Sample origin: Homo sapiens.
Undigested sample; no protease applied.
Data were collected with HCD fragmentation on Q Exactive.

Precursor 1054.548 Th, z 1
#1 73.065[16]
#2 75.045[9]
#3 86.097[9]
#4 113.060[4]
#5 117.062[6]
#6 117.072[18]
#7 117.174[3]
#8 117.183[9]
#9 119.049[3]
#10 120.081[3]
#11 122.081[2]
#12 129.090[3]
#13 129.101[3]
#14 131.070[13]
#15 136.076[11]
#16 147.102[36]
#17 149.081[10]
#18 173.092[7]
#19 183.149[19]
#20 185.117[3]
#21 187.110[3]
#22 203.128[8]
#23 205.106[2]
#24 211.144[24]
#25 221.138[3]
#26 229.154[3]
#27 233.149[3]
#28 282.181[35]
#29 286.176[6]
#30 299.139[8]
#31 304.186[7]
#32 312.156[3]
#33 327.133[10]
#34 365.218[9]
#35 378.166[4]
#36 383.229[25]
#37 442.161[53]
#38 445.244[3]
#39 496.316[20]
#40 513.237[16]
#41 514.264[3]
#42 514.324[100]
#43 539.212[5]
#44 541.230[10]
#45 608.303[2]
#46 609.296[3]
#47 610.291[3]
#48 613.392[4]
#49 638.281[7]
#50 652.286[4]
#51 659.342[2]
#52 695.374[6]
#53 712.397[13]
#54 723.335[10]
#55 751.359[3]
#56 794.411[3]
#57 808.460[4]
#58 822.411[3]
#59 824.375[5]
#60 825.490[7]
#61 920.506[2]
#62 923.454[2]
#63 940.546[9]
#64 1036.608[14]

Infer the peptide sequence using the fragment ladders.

Precursor m/z 1054.548 at 1+ works out to 1053.541 Da neutral mass.

y-ion ladder, read starting at the C-terminus, from H2O plus a proton (19.018):
y2 233.149: +214.131 = a gap (could be L/I + T, in either order)
y3 304.186: +71.037 = A
y5 514.324: +210.138 = a gap (could be L/I + P, in either order)
y6 613.392: +99.068 = V
Subtracting the last y ion from MH+: 441.16 = an open gap

b-ion ladder, read starting at the N-terminus, from a single proton (1.007):
b2 327.133: +326.126 = maybe Y + Y
b3 442.161: +115.028 = D
b4 541.230: +99.069 = V
b5 638.281: +97.051 = P
b6 751.359: +113.078 = L/I
b7 822.411: +71.052 = A
b8 923.454: +101.043 = T
MH+ minus water minus the last b ion: 113.08 = L/I

Together the steps give [326.126 Da]DVPLATL, with each open stretch written as its mass. I and L are not distinguished.

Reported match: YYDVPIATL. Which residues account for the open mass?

326.126 Da is YY, whose residues add up to 326.127.
Calculated mass 1053.538 Da; observed 1053.541 Da.

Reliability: 99%
Assignments:
Imm-L/I	86.097
Imm-Y	136.076
y2+	233.149
int PIA	282.181
y3-H2O+	286.176
a2+	299.139
y3+	304.186
int DVP	312.156
b2+	327.133
int YDV	378.166
int PIAT	383.229
b3+	442.161
y5-H2O+	496.316
a4+	513.237
y5+	514.324
b4+	541.230
a5+	610.291
y6+	613.392
b5+	638.281
b6+	751.359
a7+	794.411
b7+	822.411
b8+	923.454